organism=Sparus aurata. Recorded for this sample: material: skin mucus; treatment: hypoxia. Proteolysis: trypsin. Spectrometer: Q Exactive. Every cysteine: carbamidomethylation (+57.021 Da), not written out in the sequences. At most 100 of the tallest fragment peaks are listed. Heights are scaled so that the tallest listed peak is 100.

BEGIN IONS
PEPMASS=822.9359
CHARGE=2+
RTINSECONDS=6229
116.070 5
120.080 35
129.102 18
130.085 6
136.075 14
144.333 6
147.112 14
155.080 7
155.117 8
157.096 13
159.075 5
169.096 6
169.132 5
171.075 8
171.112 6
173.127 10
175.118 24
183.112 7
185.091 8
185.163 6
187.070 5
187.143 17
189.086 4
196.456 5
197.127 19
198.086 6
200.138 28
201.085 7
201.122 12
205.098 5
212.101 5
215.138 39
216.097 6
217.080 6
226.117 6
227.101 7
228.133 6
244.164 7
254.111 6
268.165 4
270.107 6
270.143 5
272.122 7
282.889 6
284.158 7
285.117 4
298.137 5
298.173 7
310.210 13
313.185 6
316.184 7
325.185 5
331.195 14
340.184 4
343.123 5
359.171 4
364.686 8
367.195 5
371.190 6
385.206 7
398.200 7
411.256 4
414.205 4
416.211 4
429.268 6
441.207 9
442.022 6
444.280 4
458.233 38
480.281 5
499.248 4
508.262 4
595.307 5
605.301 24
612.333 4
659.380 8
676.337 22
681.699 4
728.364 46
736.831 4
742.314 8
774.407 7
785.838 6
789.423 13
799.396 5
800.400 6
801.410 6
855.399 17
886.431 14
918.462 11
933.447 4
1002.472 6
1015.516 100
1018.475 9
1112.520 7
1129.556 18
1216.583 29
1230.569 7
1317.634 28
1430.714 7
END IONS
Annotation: 175.118 y1+, 458.233 y4+, 605.301 y5+, 676.337 y6+, 789.423 y7+, 918.462 y8+, 1015.516 y9+, 508.262 y9++, 1129.556 y10+, 1216.583 y11+, 1317.634 y12+, 1430.714 y13+, 215.138 b2+, 429.268 b4+, 441.207 y4-NH3+, 1112.520 y10-NH3+, 197.127 b2-H2O+, 310.210 b3-H2O+, 411.256 b4-H2O+, 612.333 b6-H2O+, 187.143 a2+, 155.080 internal-PG, 159.075 internal-GE-CO, 171.075 internal-TS-H2O, 187.070 internal-GE, 189.086 internal-TS, 212.101 internal-NP, 227.101 internal-PE, 298.173 internal-TIT-H2O, 316.184 internal-TIT, 340.184 internal-PEI, 416.211 internal-ITSN, 120.080 imm F
Suggested sequence: ITITSNPEIAFPGER
ID confidence: 99%
Close rivals: none found
Mass error: +3.3 ppm
Matched intensity: 50%
Bonds covered: 11 of 14
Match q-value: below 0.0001
Observed mass: 1643.857 Da
Residues whose order the peaks leave open: I1-T2, P12-E14